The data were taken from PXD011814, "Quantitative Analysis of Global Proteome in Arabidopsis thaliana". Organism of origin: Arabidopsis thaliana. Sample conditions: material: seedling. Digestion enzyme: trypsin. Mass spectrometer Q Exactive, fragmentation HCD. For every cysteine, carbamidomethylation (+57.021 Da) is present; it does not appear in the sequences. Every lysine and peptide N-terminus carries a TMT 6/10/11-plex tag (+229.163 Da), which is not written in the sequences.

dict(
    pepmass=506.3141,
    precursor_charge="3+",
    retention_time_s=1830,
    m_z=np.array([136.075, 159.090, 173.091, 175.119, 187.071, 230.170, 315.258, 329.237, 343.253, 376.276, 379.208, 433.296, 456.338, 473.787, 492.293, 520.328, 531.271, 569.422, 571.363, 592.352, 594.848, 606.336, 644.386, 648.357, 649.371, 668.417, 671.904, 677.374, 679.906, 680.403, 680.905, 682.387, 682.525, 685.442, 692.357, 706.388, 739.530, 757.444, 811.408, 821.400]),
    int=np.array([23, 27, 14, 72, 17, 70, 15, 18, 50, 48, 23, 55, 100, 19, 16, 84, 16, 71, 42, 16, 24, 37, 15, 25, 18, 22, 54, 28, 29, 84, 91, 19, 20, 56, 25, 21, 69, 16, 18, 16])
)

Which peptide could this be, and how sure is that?
VLEWLKDR
ID confidence: 0.90

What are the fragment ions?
[(159.090, "imm(W)"), (175.119, "y1"), (230.170, "tag ion"), (329.237, "b1"), (473.787, "y5^2"), (571.363, "b3"), (594.848, "y7^2"), (671.904, "b7^2"), (757.444, "b4")]

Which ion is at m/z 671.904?
The m/z 671.904 peak is b7^2, meaning the first 7 residues (VLEWLKD), charge 2+.

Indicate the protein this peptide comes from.
Trigger factor-like protein TIG, Chloroplastic (TIG, Q8S9L5), residues 532 to 539 (not unique: other genes encoding it, 1).